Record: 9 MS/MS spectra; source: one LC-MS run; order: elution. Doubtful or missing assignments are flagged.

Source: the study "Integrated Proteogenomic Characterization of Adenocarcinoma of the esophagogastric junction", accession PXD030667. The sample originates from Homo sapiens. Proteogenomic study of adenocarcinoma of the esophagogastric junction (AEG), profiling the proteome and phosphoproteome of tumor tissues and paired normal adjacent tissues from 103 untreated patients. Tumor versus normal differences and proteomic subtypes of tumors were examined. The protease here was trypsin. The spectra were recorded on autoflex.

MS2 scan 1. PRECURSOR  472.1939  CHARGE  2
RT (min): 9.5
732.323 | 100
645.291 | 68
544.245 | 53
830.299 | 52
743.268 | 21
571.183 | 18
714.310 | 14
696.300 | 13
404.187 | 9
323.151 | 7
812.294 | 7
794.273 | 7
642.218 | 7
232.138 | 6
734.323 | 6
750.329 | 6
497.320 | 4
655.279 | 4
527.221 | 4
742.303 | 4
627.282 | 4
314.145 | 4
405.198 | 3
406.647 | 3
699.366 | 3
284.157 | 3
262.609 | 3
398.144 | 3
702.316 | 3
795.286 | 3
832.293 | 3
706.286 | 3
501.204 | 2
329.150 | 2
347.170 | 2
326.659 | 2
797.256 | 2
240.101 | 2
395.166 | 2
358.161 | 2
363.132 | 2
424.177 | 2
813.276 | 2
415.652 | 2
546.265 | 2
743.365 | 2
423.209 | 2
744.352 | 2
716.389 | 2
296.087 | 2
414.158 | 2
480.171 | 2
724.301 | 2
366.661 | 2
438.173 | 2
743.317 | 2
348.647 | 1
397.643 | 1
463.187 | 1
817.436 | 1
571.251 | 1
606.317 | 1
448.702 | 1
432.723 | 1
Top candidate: ISTAS[Phospho]GDGR
Reliability: almost certain, 99%
Theoretical neutral mass: 942.3808 Da
Share of listed intensity explained: 73%
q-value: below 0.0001
Order not fixed by the main ion series: G8-R9
Explained peaks:
y2	232.138
y3	347.170
y4	404.187
y5	571.183
y6	642.218
y7	743.268
y8	830.299
y8^2	415.652
y3-H2O	329.150
y6-H3PO4	544.245
y7-H3PO4	645.291
y7-H3PO4^2	323.151
y7-H2O^2	363.132
y8-H3PO4	732.323
y8-H2O	812.294
y8-NH3	813.276
y8-H3PO4^2	366.661
y8-H2O^2	406.647
b3-H2O	284.157
prec-H3PO4^2	423.209
prec-H2O^2	463.187

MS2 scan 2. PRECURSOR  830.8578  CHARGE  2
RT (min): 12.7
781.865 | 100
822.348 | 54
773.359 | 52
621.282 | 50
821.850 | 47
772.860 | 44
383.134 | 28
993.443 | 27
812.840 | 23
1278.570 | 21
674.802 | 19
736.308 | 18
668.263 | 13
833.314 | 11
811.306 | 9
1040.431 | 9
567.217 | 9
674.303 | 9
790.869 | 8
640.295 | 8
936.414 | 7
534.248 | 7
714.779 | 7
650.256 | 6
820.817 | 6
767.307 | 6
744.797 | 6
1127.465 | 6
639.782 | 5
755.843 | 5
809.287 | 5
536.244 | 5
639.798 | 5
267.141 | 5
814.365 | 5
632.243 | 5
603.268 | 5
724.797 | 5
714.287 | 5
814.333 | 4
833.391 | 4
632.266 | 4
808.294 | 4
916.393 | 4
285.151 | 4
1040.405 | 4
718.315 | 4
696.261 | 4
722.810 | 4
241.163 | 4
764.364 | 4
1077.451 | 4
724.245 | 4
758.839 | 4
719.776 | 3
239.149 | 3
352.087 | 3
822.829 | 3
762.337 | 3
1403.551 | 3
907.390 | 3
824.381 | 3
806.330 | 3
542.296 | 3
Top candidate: KSS[Phospho]PSTGSLDSGNESK
Reliability: highly likely, 95%
Theoretical neutral mass: 1659.6989 Da
Share of listed intensity explained: 60%
Order not fixed by the main ion series: K1-S3, P4-S5, S8-L9, G12-E14, S15-K16
Explained peaks:
y5	534.248
y6	621.282
y7	736.308
y9	936.414
y10	993.443
y13	1278.570
y13^2	639.798
b3	383.134
b5	567.217
b6	668.263
b10	1040.431
b11	1127.465
b14^2	714.287
y6-H2O	603.268
y11-NH3	1077.451
y14-H3PO4^2	674.303
y14-NH3^2	714.779
b3-H3PO4	285.151
b6-H2O	650.256
b9-H2O	907.390
prec-H3PO4^2	781.865
prec-H2O^2	821.850
prec-NH3^2	822.348
int(SS[Phospho]P)	352.087
y13^2+i	640.295

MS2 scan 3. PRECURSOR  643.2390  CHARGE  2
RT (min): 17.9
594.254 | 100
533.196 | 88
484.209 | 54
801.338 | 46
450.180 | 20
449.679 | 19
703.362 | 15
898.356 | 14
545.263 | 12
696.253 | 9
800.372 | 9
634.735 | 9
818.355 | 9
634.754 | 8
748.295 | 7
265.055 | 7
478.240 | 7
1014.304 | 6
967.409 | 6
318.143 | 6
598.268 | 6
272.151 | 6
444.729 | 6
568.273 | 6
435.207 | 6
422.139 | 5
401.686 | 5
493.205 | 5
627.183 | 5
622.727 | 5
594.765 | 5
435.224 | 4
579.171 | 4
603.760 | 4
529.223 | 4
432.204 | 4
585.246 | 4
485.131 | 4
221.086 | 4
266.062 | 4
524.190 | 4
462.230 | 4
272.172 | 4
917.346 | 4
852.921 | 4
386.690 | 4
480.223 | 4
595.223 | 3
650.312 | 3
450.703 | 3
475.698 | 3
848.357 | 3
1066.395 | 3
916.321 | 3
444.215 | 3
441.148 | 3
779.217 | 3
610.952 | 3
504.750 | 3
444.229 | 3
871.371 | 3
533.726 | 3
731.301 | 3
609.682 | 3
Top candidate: GYPS[Phospho]PGAHS[Phospho]PR
Reliability: highly likely, 90%
Theoretical neutral mass: 1284.4690 Da
Share of listed intensity explained: 55%
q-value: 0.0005
Order not fixed by the main ion series: G1-Y2, P5-S9, P10-R11
Explained peaks:
y2	272.172
y7	801.338
y9^2	533.196
b3	318.143
b9	1014.304
y3-NH3	422.139
y7-H3PO4	703.362
y9-H3PO4	967.409
y9-H3PO4^2	484.209
y9-H2O^2	524.190
b9-H3PO4	916.321
prec-H3PO4^2	594.254
int(PS[Phospho])	265.055

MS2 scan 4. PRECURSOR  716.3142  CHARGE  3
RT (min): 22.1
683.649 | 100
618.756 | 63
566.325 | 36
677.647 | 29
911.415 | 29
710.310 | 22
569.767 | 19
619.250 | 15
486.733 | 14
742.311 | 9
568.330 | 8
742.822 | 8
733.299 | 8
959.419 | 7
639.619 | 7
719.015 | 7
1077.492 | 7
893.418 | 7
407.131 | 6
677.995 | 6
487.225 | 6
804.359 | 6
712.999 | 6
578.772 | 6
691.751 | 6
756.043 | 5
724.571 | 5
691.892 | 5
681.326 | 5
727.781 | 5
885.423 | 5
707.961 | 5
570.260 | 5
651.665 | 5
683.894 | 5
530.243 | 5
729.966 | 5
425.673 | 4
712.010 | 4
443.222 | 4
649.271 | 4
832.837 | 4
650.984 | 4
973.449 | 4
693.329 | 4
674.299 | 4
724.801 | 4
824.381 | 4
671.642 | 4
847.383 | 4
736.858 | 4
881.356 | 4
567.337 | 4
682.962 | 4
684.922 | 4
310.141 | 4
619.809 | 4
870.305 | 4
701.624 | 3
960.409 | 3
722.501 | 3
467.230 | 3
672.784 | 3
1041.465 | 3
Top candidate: ETPRPEGGSPS[Phospho]PAGT[Phospho]PPQPK
Reliability: highly likely, 90%
Theoretical neutral mass: 2145.9133 Da
Share of listed intensity explained: 54%
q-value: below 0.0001
Order not fixed by the main ion series: E1-G8, P10-S11, P12-A13, G14-T15, P16-K20
Explained peaks:
y5	566.325
y7	804.359
y9^2	486.733
y11^2	618.756
b8	824.381
b9	911.415
y10-H3PO4	1041.465
y11-H3PO4^2	569.767
b3-H2O	310.141
b11-H3PO4	1077.492
b15-H3PO4^2	742.311
prec-H3PO4^3	683.649
prec-H2O^3	710.310
int(PAGT[Phospho])	407.131

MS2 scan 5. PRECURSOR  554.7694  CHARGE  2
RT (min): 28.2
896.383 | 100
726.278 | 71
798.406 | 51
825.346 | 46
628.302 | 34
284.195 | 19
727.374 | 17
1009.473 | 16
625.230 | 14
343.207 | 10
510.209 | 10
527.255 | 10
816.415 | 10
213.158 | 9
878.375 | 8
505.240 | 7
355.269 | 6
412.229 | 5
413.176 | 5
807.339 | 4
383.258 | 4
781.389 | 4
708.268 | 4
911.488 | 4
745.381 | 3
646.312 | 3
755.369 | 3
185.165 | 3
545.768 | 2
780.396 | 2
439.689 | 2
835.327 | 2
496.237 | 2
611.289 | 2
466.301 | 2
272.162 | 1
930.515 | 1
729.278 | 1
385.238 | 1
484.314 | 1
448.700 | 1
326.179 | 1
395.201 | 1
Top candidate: VLAVTDS[Phospho]PAR
Reliability: almost certain, 99%
Theoretical neutral mass: 1107.5325 Da
Share of listed intensity explained: 93%
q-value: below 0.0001
Order not fixed by the main ion series: P8-R10
Explained peaks:
y3	343.207
y4	510.209
y5	625.230
y6	726.278
y7	825.346
y7^2	413.176
y8	896.383
y8^2	448.700
y9	1009.473
y9^2	505.240
b2	213.158
b3	284.195
b4	383.258
b5	484.314
y3-NH3	326.179
y4-H3PO4	412.229
y5-H3PO4	527.255
y6-H3PO4	628.302
y6-H2O	708.268
y7-H3PO4	727.374
y7-H2O	807.339
y8-H3PO4	798.406
y8-H2O	878.375
y8-H2O^2	439.689
y9-H3PO4	911.488
y9-H2O^2	496.237
b5-H2O	466.301
a2	185.165
a4	355.269
prec-H2O^2	545.768
int(AVT)	272.162

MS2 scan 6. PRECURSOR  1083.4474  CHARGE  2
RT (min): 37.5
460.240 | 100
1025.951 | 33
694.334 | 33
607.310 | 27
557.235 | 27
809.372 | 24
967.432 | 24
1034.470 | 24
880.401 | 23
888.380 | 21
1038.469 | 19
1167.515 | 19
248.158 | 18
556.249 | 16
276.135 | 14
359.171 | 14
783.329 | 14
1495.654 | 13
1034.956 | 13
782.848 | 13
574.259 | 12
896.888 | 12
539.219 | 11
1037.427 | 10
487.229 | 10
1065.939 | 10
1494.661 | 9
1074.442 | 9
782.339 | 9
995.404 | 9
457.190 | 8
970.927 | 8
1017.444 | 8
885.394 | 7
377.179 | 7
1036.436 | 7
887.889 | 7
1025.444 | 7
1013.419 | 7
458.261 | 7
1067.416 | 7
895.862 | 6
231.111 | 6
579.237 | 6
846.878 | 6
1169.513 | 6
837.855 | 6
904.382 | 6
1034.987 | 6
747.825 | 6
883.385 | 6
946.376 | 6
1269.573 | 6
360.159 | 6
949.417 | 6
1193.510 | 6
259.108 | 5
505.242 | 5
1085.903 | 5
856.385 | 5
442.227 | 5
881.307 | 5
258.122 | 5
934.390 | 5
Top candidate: QFTQS[Phospho]PETEASADSFPDTK
Reliability: almost certain, 99%
Theoretical neutral mass: 2164.8838 Da
Share of listed intensity explained: 61%
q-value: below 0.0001
Order not fixed by the main ion series: Q1-F2, P6-T8, P16-D17, T18-K19
Explained peaks:
y2	248.158
y4	460.240
y5	607.310
y6	694.334
y7	809.372
y8	880.401
y9	967.432
y10	1038.469
y11	1167.515
y14	1494.661
y14^2	747.825
b2	276.135
b3	377.179
b4	505.242
y4-H2O	442.227
y9-H2O	949.417
y15-H3PO4^2	782.339
y17-H3PO4^2	896.888
b2-H2O	258.122
b2-NH3	259.108
b3-H2O	359.171
b3-NH3	360.159
b4-H2O	487.229
b5-H3PO4	574.259
b7-NH3	881.307
prec-H3PO4^2	1034.470
prec-H2O^2	1074.442
int(PETE)	457.190
y15-H3PO4^2+i	782.848
y14+i	1495.654

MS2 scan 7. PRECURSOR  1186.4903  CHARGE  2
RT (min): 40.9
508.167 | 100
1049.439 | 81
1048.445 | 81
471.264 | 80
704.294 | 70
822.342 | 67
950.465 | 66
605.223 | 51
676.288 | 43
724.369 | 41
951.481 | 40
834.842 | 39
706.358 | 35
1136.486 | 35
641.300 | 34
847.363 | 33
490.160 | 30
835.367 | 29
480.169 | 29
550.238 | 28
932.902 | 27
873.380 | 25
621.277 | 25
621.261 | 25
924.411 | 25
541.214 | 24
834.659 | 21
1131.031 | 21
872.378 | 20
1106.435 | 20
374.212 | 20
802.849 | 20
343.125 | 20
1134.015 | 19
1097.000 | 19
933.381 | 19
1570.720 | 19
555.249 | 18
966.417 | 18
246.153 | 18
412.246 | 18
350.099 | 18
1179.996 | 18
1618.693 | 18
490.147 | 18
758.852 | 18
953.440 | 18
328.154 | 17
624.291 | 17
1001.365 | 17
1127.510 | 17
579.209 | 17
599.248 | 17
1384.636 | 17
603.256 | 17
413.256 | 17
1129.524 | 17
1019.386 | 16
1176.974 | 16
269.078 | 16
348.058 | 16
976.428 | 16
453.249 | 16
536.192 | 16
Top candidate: SAM[Oxidation]DSPVPASM[Oxidation]FAPEPSS[Phospho]PGAAR
Reliability: highly likely, 85%
Close rivals: SAM[Oxidation]DSPVPASM[Oxidation]FAPEPS[Phospho]SPGAAR (less likely, 10%)
The site of the modification is ambiguous.
Theoretical neutral mass: 2370.9862 Da
Share of listed intensity explained: 56%
Order not fixed by the main ion series: S1-D4, P8-A9, S10-M11, F12-A13, P14-E15, P16-S18, G20-A21, A22-R23
Explained peaks under the best match:
y2	246.153
y4	374.212
y5	471.264
y8	822.342
y10	1048.445
y16^2	834.842
y18^2	932.902
y19^2	976.428
b5	508.167
b6	605.223
b7	704.294
b9	872.378
b11	1106.435
y8-H3PO4	724.369
y9-H2O	933.381
y10-H3PO4	950.465
y16-H3PO4	1570.720
y16-CH4SO^2	802.849
y18-NH3^2	924.411
b5-H2O	490.160
a5	480.169
a7	676.288
int(M[Oxidation]DS)	350.099
int(PASM[Oxidation]FA)	621.261
y10+i	1049.439

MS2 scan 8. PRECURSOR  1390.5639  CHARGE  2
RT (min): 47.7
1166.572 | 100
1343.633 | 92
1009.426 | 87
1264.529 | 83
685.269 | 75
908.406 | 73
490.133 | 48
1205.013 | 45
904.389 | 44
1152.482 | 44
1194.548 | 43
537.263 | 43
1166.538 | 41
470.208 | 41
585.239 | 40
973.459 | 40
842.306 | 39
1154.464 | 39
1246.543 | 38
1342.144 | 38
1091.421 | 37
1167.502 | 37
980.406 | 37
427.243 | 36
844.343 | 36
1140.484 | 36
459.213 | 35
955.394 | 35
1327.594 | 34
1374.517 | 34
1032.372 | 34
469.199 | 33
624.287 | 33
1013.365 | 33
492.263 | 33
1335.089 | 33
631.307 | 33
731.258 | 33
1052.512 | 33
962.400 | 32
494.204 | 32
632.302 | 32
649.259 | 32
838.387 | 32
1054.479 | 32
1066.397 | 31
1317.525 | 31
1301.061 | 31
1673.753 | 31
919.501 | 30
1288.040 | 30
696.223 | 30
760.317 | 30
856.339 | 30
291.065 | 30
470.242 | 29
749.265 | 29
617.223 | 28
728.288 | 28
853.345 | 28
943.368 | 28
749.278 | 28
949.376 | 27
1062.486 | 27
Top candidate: SGVDQM[Oxidation]DLFGDM[Oxidation]STPPDLNS[Phospho]PTESK
Reliability: about even, 45%
Close rivals: SGVDQM[Oxidation]DLFGDM[Oxidation]STPPDLNSPTES[Phospho]K (less likely, 30%); SGVDQM[Oxidation]DLFGDM[Oxidation]STPPDLNSPT[Phospho]ESK (less likely, 10%)
The site of the modification is ambiguous.
Explained peaks under the best match:
y6	728.288
y8	955.394
y10	1167.502
y11	1264.529
b7	749.278
b9	1009.426
y11-H3PO4	1166.572
y11-H2O	1246.543
y16-H3PO4	1673.753
b5-H2O	469.199
b6-NH3	617.223
b7-H2O	731.258
b8-H2O	844.343
int(PPDLN)	537.263

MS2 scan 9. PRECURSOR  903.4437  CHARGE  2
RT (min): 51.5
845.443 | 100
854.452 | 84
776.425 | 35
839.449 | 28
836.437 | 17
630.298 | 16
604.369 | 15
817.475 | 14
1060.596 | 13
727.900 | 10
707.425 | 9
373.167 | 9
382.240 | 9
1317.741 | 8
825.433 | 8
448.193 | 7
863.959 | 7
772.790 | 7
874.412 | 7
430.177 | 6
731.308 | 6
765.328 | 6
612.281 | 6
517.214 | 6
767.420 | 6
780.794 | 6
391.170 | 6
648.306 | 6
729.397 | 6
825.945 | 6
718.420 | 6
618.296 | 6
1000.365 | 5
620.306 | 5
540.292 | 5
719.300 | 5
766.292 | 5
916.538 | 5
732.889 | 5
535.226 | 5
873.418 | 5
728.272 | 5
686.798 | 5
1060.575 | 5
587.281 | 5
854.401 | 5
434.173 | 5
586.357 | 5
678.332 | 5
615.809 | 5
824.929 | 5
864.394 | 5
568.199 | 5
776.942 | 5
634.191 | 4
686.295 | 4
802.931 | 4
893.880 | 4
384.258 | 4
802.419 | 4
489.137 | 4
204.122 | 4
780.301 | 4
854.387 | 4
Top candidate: SS[Phospho]PHGSLGSVVNSLSGLK
Reliability: about even, 50%
Close rivals: S[Phospho]SPHGSLGSVVNSLSGLK (about even, 45%)
The site of the modification is ambiguous.
Explained peaks under the best match:
y6	604.369
y7	718.420
y8	817.475
y9	916.538
y11	1060.596
y14	1317.741
y15^2	727.900
y16^2	776.425
y6-H2O	586.357
y16-H2O^2	767.420
b4-H3PO4	391.170
b5-H3PO4	448.193
b6-H3PO4	535.226
b7-H3PO4	648.306
b7-H2O	728.272
b16-NH3^2	765.328
prec-H3PO4^2	854.452